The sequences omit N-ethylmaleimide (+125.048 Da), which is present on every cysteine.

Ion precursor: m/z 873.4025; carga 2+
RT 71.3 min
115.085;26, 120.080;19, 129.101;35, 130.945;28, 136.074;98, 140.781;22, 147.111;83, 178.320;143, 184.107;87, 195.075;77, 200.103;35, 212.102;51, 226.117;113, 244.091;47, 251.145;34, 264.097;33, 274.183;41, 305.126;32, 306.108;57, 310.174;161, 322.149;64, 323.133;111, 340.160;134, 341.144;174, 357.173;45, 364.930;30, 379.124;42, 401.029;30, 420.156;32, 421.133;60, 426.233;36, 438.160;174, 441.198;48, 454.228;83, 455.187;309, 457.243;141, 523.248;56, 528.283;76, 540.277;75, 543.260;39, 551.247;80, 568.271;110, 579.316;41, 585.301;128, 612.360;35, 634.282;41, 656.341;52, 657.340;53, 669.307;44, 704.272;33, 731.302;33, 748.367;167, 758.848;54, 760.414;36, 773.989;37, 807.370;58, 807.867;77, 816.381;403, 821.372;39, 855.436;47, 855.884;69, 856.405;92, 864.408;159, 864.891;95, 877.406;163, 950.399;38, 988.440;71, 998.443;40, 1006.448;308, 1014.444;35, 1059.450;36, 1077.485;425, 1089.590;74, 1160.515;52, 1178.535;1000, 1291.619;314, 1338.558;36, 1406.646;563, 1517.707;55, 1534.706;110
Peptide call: NPQDITAEEYGAFYK (99%)
Mods: none; Chemical formula: C79H112N18O27; Monoisotopic mass: 1744.7944 Da; Cleavages seen: 14 of 14; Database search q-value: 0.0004; Order not fixed by the main ion series: none
Explained peaks: y10 (1178.535); y12 (1406.646); y9 (1077.485); y14^2 (816.381); y11 (1291.619); b4 (455.187); y8 (1006.448); PQD internal (341.144); b4-NH3 (438.160); y6 (748.367); y7 (877.406); y2 (310.174); y3 (457.243); b3 (340.160); y5 (585.301); PQ internal (226.117); b3-NH3 (323.133); y13 (1534.706); b5 (568.271); imm(Y) (136.074); precursor-NH3^2 (864.891); a2 (184.107); y1 (147.111); PQDI internal (454.228); b5-NH3 (551.247); b2-NH3 (195.075); y14-NH3^2 (807.867); y4 (528.283); a5 (540.277); y8-H2O (988.440); b3-H2O (322.149); y14-H2O^2 (807.370); y13-H2O^2 (758.848); y10-H2O (1160.515); b2 (212.102); QD internal (244.091); QDI internal (357.173); b9 (998.443); y1-H2O (129.101); imm(F) (120.080)

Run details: Species in the dataset: Yarrowia lipolytica and Rhodotorula toruloides. The sample: strain: IFO0880; material: cells; method: label-free data-dependent acquisition, Orbitrap Fusion Lumos. Cleavage enzyme: trypsin. Fragmentation mode: HCD.